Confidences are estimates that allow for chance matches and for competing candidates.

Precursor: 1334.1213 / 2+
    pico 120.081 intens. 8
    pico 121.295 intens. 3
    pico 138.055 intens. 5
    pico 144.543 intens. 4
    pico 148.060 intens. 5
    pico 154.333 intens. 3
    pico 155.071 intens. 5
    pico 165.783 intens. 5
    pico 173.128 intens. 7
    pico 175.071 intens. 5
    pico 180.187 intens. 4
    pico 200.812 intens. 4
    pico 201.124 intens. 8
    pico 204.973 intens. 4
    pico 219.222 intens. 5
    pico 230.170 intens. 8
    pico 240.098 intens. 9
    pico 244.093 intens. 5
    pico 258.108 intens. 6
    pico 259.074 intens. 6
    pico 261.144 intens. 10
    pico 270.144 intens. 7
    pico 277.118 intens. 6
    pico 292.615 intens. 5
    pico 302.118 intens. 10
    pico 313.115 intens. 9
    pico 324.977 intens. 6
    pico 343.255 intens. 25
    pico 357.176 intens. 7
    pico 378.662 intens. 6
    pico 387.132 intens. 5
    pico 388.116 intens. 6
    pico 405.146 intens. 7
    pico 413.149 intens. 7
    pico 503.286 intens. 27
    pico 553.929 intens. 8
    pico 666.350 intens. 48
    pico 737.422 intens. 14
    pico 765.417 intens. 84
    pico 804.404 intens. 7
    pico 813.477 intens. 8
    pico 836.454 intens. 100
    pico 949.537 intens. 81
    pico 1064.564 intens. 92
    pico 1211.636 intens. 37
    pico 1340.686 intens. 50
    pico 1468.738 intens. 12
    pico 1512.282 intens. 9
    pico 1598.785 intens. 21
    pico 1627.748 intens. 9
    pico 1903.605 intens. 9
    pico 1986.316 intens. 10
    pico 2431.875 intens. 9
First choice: [+229.1629]-LC[+57.0215]YVALDFEQEM[+15.9949]ATAASSSSLE, 99%
PTMs: a TMT 6/10/11-plex tag on the N-terminus, carbamidomethylation on C2 and oxidation on M12
Molecular formula: C111[13C]4H180N25[15N]O42S2
Calculated monoisotopic mass: 2666.2294 Da
Precursor mass error: -0.5 ppm
Cleavages seen: 12 of 21
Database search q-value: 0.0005
Order taken from the database: E11-S20
What each peak is:
- immonium F, 120.081
- y1, 148.060
- int(SL-28), 173.128
- int(SS), 175.071
- int(SL), 201.124
- tag ion, 230.170
- int(EQ-18), 240.098
- int(EQ), 258.108
- y2, 261.144
- int(FE), 277.118
- b1, 343.255
- int(QEM[+15.9949]-18), 387.132
- int(QEM[+15.9949]), 405.146
- b2, 503.286
- b3, 666.350
- a4, 737.422
- b4, 765.417
- b5, 836.454
- b6, 949.537
- b7, 1064.564
- b8, 1211.636
- b9, 1340.686
- b10, 1468.738

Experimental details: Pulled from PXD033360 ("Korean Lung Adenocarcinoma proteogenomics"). The sample derives from Homo sapiens. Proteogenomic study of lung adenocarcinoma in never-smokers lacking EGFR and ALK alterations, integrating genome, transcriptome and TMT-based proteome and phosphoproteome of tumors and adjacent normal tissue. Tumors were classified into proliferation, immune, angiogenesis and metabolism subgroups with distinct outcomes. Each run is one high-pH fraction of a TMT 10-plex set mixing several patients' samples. Cryo-pulverized tissue lysed in 8 M urea, reduced, alkylated, LysC/trypsin digested, TMT 10-plex labelled, high-pH reversed-phase fractionated (24 fractions), nanoLC C18 50 cm, 180 min gradient, Q Exactive DDA HCD. Sample details: material: lung tissue; clinical group: never-smoker lung adenocarcinoma without EGFR or ALK alteration; extract: tryptic peptides, high-pH reversed-phase fraction, global proteome; fraction: 12. Enzyme used for proteolysis: trypsin. MS instrument: Q Exactive | fragmentation: HCD.